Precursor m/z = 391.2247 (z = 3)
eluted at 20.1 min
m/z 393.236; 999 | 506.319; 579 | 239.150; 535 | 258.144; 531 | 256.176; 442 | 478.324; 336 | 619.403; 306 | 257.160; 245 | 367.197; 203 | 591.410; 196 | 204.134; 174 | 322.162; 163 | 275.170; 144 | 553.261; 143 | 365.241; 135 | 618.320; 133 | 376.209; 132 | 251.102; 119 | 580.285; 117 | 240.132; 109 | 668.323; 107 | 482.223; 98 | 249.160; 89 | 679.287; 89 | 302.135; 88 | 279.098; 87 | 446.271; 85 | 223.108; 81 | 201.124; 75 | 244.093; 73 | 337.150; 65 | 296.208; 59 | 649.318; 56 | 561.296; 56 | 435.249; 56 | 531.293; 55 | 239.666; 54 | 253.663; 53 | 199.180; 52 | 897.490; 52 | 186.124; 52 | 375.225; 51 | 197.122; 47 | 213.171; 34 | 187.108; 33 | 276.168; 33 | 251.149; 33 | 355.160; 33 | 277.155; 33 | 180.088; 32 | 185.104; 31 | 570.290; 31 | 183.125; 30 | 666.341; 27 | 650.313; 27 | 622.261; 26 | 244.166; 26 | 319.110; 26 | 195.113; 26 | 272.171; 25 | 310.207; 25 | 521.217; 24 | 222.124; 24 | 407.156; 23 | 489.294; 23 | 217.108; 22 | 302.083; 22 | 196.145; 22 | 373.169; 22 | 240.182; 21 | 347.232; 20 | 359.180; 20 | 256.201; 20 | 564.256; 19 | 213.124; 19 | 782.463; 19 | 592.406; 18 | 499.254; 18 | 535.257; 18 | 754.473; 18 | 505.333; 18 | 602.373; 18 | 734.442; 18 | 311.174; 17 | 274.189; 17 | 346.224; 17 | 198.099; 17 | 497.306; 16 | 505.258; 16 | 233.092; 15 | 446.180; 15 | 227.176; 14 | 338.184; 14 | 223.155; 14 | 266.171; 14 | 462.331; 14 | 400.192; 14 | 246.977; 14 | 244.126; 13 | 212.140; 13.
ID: VRHLLYDQK
P(correct): 99%
Other possibilities: none in contention
Share of listed intensity explained: 66%; Bonds covered: 6 of 8; Species: Leishmania mexicana
Matched peaks: 197.122 -> b3^2; 199.180 -> int. LL-CO; 223.155 -> int. HL-CO; 227.176 -> int. LL; 239.150 -> b2-NH3; 244.093 -> int. DQ; 249.160 -> int. LY-CO; 251.102 -> int. YD-CO; 251.149 -> int. HL; 253.663 -> b4^2; 256.176 -> b2; 257.160 -> y2-H2O; 258.144 -> y2-NH3; 275.170 -> y2; 277.155 -> int. LY; 279.098 -> int. YD; 310.207 -> b5^2; 365.241 -> a3; 373.169 -> y3-NH3; 375.225 -> b3-H2O; 376.209 -> b3-NH3; 393.236 -> b3; 407.156 -> int. YDQ; 478.324 -> a4; 489.294 -> b4-NH3; 506.319 -> b4; 553.261 -> y4; 591.410 -> a5; 602.373 -> b5-NH3; 619.403 -> b5; 649.318 -> y5-NH3; 666.341 -> y5; 754.473 -> a6; 782.463 -> b6; 897.490 -> b7

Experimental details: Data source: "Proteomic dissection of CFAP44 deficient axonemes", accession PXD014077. Sample: Leishmania mexicana MHOM/GT/2001/U1103. Sample conditions: strain: MHOM/GT/2001/U1103 Cas9 T7; material: flagellar skeletons (axonemes) of promastigotes; genotype: parental (Cas9 T7); extract: detergent- and salt-insoluble flagellar skeleton fraction. Proteolytic enzyme: trypsin. Fragmentation by HCD; spectra measured on Q Exactive.